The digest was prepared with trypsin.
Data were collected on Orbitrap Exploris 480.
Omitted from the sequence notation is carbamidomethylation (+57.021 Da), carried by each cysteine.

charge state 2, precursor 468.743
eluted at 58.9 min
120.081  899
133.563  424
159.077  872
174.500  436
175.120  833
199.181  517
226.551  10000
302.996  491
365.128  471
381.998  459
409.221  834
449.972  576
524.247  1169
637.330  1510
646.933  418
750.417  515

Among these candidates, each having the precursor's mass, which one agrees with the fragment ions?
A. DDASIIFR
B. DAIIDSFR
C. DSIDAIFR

Answer B: DAIIDSFR.

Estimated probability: 0.99
Identified fragments: 637.330 = y5, 524.247 = y4, 120.081 = immonium F, 159.077 = a2, 409.221 = y3, 175.120 = y1, 750.417 = y6